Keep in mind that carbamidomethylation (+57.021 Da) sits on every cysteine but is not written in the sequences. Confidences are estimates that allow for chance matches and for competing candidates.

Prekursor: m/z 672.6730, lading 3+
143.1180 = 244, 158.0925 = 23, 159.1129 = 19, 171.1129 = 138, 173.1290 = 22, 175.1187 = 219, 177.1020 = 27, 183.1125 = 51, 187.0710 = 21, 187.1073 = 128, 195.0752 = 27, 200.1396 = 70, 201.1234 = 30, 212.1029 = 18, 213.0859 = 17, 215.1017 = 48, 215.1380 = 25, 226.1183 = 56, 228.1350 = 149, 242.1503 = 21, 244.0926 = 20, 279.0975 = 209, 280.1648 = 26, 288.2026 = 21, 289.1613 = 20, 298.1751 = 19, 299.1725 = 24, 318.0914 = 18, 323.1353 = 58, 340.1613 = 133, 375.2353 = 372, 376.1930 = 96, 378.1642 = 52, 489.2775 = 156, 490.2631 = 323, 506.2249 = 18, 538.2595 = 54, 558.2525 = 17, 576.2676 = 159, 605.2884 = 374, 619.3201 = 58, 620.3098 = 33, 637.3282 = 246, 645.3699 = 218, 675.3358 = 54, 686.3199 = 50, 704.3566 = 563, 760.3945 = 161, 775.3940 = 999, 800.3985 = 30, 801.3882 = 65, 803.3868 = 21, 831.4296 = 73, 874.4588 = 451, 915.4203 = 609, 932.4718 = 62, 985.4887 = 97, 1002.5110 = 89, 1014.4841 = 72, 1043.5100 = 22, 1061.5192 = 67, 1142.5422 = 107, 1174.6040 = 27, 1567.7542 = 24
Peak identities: 175.1187 (y1 +R), 288.2026 (y2 +L), 375.2353 (y3 +S), 490.2631 (y4 +D), 605.2884 (y5 +D), 704.3566 (y6 +V), 775.3940 (y7 +A), 874.4588 (y8 +V), 1002.5110 (y9 +Q), 212.1029 (b2 +NP), 340.1613 (b3 +Q), 538.2595 (b5 +PT), 637.3282 (b6 +V), 800.3985 (b7 +Y), 915.4203 (b8 +D), 1014.4841 (b9 +V), 1142.5422 (b10 +Q), 158.0925 (y1-NH3), 985.4887 (y9-NH3), 195.0752 (b2-NH3), 323.1353 (b3-NH3), 619.3201 (b6-H2O), 620.3098 (b6-NH3), 143.1180 (VA-CO internal), 171.1129 (VA internal), 173.1290 (TV-CO internal), 183.1125 (TV-H2O internal), 187.1073 (DV-CO internal), 200.1396 (VQ-CO internal), 201.1234 (TV internal), 215.1017 (DV internal), 226.1183 (PQ internal), 228.1350 (VQ internal), 279.0975 (YD internal), 280.1648 (PTV-H2O internal), 298.1751 (PTV internal), 299.1725 (QVA internal), 318.0914 (DDS internal), 378.1642 (VYD internal), 506.2249 (YDVQ internal), 576.2676 (PTVYD internal), 675.3358 (PTVYDV internal)
Putative IDs:
1. NPQPTVYDVQVAVDDSLR 99%
Formula: C87H138N24O31
Monoisotopic mass: 2014.9960 Da
Mass error: +0.6 ppm
Cleavages seen: 15 of 17
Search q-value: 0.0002
Protein match: DM2 domain-containing protein (BJF96_g4896, A0A2J8C3M8)
Position in protein: 376-393
Species: Verticillium dahliae
Observed mass: 2014.997 Da
Residues the ladder does not order: N1-P2, P4-T5

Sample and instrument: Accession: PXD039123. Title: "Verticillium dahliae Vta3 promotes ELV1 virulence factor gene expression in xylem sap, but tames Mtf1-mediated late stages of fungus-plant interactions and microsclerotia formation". Organism: Verticillium dahliae JR2. The sample: strain: JR2; material: mycelium; medium: potato dextrose medium; time: 5 days growth; extract: GFP-Trap pull-down eluate. Digestion of the proteins employed trypsin. Instrument for these spectra: Q Exactive HF. Processing: isotope clusters collapsed and converted to charge 1; other peaks left as measured.